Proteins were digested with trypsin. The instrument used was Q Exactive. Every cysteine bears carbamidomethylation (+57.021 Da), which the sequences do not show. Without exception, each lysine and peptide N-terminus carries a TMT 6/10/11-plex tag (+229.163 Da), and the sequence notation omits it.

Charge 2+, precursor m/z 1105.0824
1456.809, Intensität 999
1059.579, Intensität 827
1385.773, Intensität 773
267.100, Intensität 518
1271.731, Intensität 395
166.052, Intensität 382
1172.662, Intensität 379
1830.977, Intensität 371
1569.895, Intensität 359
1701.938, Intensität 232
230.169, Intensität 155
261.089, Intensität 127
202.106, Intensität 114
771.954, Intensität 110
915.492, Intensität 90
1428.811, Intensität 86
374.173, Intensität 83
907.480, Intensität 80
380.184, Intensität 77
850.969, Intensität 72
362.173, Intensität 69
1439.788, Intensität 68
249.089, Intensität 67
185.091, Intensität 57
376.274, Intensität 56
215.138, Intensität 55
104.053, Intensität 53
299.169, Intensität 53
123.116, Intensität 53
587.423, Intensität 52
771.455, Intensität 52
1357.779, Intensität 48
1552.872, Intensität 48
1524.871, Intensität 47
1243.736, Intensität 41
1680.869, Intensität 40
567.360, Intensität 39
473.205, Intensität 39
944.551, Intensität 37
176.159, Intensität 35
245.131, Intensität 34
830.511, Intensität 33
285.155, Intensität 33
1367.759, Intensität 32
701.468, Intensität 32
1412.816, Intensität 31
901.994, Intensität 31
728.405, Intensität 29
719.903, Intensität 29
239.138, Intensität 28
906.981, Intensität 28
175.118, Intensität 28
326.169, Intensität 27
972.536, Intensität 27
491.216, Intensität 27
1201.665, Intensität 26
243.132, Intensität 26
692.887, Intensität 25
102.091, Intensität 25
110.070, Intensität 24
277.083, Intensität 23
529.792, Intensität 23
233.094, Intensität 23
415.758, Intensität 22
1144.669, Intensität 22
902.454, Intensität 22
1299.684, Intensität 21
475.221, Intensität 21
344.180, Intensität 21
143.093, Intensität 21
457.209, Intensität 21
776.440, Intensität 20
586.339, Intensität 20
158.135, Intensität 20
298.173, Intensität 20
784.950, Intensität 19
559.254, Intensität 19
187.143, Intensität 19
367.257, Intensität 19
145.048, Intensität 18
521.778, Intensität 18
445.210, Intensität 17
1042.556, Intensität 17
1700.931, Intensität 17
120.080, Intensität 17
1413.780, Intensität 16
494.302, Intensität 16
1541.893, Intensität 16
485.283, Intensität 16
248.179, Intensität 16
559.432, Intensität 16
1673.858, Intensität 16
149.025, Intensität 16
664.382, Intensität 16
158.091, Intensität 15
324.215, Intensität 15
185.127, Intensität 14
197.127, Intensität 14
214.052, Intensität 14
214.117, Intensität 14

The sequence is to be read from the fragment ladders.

The 2+ precursor at m/z 1105.0824 corresponds to a neutral mass of 2208.150 Da.

The y series goes from the C-terminus, and its starting value is water plus a proton (19.018):
y1 166.052: +147.034 = M(+15.99)
y2 267.100: +101.048 = T
y3 380.184: +113.084 = L/I
From the end of the y ladder to the whole peptide (MH+): 1828.97 = an unresolved gap

Reading from the N-terminal end, the b series starts at a proton (1.007):
b1 587.423: +586.416 = K(+229.16) with the terminal +229.16
b2 701.468: +114.045 = N
b3 830.511: +129.043 = E
b4 944.551: +114.040 = N
b5 1059.579: +115.028 = D
b6 1172.662: +113.083 = L/I
b7 1271.731: +99.069 = V
b8 1385.773: +114.042 = N
b9 1456.809: +71.036 = A
b10 1569.895: +113.086 = L/I
b11 1700.931: +131.036 = M

Given the precursor mass, the b ion at 1700.931 and the y ion at 380.184 break bonds that are 129.05 apart: E

Calculated mass 2208.154 Da; matched peptide KNENDIVNAIMELTM[Oxidation]. The masses do not tell L from I, so that choice is not read from the ladders.

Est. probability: 0.99
Interpreted peaks: y1 (166.052) | y2 (267.100) | y3 (380.184) | b1 (587.423) | b2 (701.468) | b3 (830.511) | b4 (944.551) | b5 (1059.579) | b6 (1172.662) | b7 (1271.731) | b8 (1385.773) | b9 (1456.809) | b10 (1569.895) | b11 (1700.931) | b11^2 (850.969) | b12^2 (915.492) | y2-H2O (249.089) | y3-H2O (362.173) | y4-H2O (491.216) | b5-NH3 (1042.556) | b8-H2O (1367.759) | b9-NH3 (1439.788) | b9-H2O^2 (719.903) | b10-NH3 (1552.872) | b10-H2O^2 (776.440) | b12-NH3^2 (906.981) | a1 (559.432) | a6 (1144.669) | a7 (1243.736) | a8 (1357.779) | a9 (1428.811) | a10 (1541.893) | internal-AI (185.127) | internal-LT-CO (187.143) | internal-LT-H2O (197.127) | internal-VN (214.117) | internal-LT (215.138) | internal-ME-CO (233.094) | internal-EL (243.132) | internal-IM (245.131) | internal-ME (261.089) | internal-VNA (285.155) | internal-NAI (299.169) | internal-ELT-H2O (326.169) | internal-ELT (344.180) | internal-IME (374.173) | internal-AIME (445.210) | internal-MELT (475.221) | immonium M (104.053) | intact tag (230.169)